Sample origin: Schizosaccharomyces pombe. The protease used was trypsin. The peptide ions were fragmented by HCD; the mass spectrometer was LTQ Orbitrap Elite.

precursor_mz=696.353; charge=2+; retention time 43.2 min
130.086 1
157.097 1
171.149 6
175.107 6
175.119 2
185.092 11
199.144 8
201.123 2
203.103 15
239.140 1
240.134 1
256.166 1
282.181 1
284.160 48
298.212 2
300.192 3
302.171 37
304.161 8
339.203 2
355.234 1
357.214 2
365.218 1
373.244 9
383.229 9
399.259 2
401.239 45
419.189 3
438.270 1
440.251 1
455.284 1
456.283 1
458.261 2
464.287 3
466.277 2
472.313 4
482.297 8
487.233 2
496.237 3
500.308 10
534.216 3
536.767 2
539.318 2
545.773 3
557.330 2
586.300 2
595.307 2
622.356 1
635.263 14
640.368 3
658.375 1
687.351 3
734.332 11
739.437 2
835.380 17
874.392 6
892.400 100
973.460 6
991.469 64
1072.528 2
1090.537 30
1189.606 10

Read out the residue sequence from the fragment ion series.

The neutral mass of the precursor (m/z 696.353, 2+) is 1390.691 Da.

In the y series, reading runs from the C-terminus and begins at water plus a proton (19.018):
y1 175.119: +156.101 = R
y2 304.161: +129.042 = E
y3 419.189: +115.028 = D
y4 534.216: +115.027 = D
y5 635.263: +101.047 = T
y6 734.332: +99.069 = V
y7 835.380: +101.048 = T
y8 892.400: +57.020 = G
y9 991.469: +99.069 = V
y10 1090.537: +99.068 = V
y11 1189.606: +99.069 = V
From the final y ion to the whole peptide (MH+): 202.09 = maybe A + M, or T + T; order not shown

b ladder, read from the N-terminal end, beginning with a proton (1.007):
b2 203.103: +202.096 = maybe A + M, or T + T; order not shown
b3 302.171: +99.068 = V
b4 401.239: +99.068 = V
b5 500.308: +99.069 = V
b6 557.330: +57.022 = G
b7 658.375: +101.045 = T

So far the sequence reads (202.096 Da)VVVGTVTDDER, with masses in place of the unread parts.

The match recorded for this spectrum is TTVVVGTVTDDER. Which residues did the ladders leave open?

Gap 202.096 -> TT (202.095)
Its calculated mass is 1390.694 Da, and the precursor gives 1390.691.

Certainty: confident, 99%
Labelled peaks:
internal VG: 157.097
internal VV-CO: 171.149
a2: 175.107
y1: 175.119
b2-H2O: 185.092
internal VV: 199.144
internal TV: 201.123
b2: 203.103
internal VVG: 256.166
internal TVV-H2O: 282.181
b3-H2O: 284.160
internal VVV: 298.212
internal TVV: 300.192
b3: 302.171
y2: 304.161
internal VVVG: 355.234
internal VVGT: 357.214
a4: 373.244
b4-H2O: 383.229
internal TVVV: 399.259
b4: 401.239
y3: 419.189
a5: 472.313
b5-H2O: 482.297
y9-H2O^2+: 487.233
y9^2+: 496.237
b5: 500.308
y4: 534.216
y10-H2O^2+: 536.767
b6-H2O: 539.318
y10^2+: 545.773
b6: 557.330
y11-H2O^2+: 586.300
y11^2+: 595.307
y5: 635.263
b7-H2O: 640.368
b7: 658.375
precursor-H2O^2+: 687.351
y6: 734.332
b8-H2O: 739.437
y7: 835.380
y8-H2O: 874.392
y8: 892.400
y9-H2O: 973.460
y9: 991.469
y10-H2O: 1072.528
y10: 1090.537
y11: 1189.606